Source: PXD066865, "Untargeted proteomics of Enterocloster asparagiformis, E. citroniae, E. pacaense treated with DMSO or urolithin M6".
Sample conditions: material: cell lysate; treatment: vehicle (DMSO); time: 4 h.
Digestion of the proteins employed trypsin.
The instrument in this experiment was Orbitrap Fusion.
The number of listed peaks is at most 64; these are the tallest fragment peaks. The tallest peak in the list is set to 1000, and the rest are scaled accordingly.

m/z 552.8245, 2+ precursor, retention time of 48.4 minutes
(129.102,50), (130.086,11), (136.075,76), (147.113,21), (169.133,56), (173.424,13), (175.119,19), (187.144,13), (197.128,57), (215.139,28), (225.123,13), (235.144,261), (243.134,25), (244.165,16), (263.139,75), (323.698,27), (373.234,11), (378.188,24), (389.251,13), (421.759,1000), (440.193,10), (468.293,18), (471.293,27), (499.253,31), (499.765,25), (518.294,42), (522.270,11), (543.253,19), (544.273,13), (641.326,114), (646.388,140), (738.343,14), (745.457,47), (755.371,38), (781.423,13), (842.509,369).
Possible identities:
#1 YVPVKETIR, secure
PTMs: none; Elemental formula: C51H85N13O14; Monoisotopic mass: 1103.6339 Da; Precursor mass error: +0.5 ppm; Intensity explained: 83%; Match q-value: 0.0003
Ion assignments: 421.759: y7^2+ | 842.509: y7 | 235.144: a2 | 646.388: y5 | 136.075: imm. Y | 263.139: b2 | 197.128: internal VP | 169.133: internal VP-CO | 745.457: y6 | 518.294: y4 | 215.139: internal TI | 471.293: y8^2+ | 323.698: y5^2+ | 175.119: y1 | 187.144: internal TI-CO | 389.251: y3 | 373.234: y6^2+